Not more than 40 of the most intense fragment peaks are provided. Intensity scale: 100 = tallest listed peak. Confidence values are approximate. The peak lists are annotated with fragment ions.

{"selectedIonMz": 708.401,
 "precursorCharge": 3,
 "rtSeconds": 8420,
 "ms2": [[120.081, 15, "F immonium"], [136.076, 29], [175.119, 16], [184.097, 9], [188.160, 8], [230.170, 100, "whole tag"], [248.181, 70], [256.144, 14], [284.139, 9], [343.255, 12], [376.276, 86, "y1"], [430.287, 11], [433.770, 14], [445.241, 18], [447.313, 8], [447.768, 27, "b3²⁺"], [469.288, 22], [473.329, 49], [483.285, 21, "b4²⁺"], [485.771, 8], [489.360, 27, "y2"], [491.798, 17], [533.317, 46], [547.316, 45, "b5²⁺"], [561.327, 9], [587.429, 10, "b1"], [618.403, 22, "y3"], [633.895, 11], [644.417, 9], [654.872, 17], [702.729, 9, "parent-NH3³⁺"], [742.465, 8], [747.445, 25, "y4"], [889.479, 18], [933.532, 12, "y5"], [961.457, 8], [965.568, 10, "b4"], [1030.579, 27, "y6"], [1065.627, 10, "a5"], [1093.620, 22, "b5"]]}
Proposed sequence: (tmt)-K(tmt)FC(cam)AQPWEEIK(tmt)
Conf.: 0.99
Bonds covered: 9 of 10 | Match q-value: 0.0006 | Organism: Homo sapiens | Residues whose order the peaks leave open: F2-C3

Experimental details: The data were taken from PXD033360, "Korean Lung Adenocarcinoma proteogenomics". Sample from Homo sapiens. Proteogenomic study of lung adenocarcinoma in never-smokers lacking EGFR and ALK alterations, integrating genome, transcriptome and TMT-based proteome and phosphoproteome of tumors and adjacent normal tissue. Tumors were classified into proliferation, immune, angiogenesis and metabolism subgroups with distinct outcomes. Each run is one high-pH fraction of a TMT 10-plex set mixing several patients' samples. Peptides were produced with trypsin as the protease. Instrument: Q Exactive (fragmentation by HCD).